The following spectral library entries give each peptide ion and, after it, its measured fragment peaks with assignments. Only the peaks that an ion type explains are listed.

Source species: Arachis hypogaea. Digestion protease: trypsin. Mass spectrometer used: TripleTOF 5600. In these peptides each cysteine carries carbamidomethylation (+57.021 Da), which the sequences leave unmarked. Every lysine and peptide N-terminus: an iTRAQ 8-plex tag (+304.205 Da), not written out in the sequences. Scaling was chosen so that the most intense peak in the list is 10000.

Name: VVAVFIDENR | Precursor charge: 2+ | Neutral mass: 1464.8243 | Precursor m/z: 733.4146
m/z 1062.560 (I 10000) "y9"
m/z 404.280 (I 7835) "b1"
m/z 963.484 (I 5717) "y8"
m/z 289.162 (I 4239) "y2"
m/z 418.206 (I 3920) "y3"
m/z 1045.532 (I 3913) "y9-NH3"
m/z 503.350 (I 3224) "b2"
m/z 305.214 (I 2965) "whole tag"
m/z 175.120 (I 2407) "y1"
m/z 574.386 (I 2089) "b3"
m/z 673.445 (I 1898) "b4"
Est. probability: 99%

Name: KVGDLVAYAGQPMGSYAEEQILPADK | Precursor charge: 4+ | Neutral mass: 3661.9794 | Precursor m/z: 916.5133
m/z 734.435 (I 10000) "y4"
m/z 1711.000 (I 8931) "b11"
m/z 451.318 (I 3091) "y1"
m/z 1291.802 (I 2964) "b7"
m/z 1454.892 (I 2918) "b8"
m/z 1220.771 (I 2550) "b6"
m/z 847.502 (I 2449) "b11-NH3 2+"
m/z 847.528 (I 2181) "y5"
m/z 136.075 (I 1754) "imm. Y"
m/z 1008.621 (I 1749) "b4"
m/z 1121.715 (I 1526) "b5"
m/z 1582.973 (I 1444) "b10"
m/z 1525.894 (I 1282) "b9"
m/z 2228.180 (I 1234) "b16-H2O"
m/z 737.510 (I 1097) "b1"
m/z 305.213 (I 895) "whole tag"
m/z 1033.075 (I 776) "b15-H2O 2+"
m/z 1352.192 (I 714) "b20 2+"
Est. probability: 99%